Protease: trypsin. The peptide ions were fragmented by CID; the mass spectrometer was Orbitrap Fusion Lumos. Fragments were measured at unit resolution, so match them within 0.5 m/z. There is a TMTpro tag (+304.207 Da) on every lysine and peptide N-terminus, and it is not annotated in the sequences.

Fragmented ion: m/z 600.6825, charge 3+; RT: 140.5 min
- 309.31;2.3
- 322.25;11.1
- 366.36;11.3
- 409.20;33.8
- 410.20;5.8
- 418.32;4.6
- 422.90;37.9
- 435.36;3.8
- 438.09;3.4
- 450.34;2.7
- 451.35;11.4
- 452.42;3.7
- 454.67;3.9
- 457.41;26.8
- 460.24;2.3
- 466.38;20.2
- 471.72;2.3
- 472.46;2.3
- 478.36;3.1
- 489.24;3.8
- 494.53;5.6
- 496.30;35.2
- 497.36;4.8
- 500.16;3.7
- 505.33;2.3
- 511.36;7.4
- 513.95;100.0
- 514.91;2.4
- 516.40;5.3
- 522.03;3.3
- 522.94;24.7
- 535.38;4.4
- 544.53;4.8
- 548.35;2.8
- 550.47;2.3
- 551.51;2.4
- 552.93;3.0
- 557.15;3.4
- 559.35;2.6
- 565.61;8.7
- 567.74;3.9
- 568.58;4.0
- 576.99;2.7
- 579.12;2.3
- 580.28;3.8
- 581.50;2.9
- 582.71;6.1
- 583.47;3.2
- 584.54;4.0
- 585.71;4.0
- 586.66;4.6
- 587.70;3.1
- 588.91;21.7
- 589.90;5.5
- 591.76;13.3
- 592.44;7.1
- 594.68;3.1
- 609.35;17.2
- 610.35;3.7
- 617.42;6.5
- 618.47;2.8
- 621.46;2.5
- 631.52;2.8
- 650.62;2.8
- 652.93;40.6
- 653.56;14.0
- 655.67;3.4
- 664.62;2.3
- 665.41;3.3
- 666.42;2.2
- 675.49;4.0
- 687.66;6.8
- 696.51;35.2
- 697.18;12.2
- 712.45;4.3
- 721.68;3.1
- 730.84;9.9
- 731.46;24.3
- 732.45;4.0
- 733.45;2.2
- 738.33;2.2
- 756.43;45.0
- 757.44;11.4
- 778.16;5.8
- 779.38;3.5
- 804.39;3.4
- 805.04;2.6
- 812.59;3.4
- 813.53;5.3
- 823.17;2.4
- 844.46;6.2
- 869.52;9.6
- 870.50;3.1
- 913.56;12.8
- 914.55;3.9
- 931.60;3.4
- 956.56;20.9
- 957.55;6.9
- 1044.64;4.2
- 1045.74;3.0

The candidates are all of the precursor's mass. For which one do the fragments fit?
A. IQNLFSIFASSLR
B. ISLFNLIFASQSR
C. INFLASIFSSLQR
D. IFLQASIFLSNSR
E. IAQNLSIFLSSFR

Candidate E: IAQNLSIFLSSFR.

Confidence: 0.99
Peak labels: 513.95 (b7-H2O(2+)) | 756.43 (y6) | 652.93 (b9(2+)) | 422.90 (b5(2+)) | 696.51 (b10(2+)) | 496.30 (y4) | 409.20 (y3) | 457.41 (b6-H2O(2+)) | 522.94 (b7(2+)) | 731.46 (b4) | 956.56 (y8) | 466.38 (b6(2+)) | 609.35 (y5) | 913.56 (b6-H2O) | 757.44 (y6 13C) | 366.36 (b4(2+)) | 322.25 (y2) | 869.52 (y7) | 957.55 (y8 13C) | 617.42 (b3) | 844.46 (b5) | 410.20 (y3 13C) | 497.36 (y4 13C) | 418.32 (b1) | 1044.64 (b7) | 732.45 (b4 13C) | 610.35 (y5 13C) | 931.60 (b6) | 870.50 (y7 13C) | 1045.74 (b7 13C) | 618.47 (b3 13C)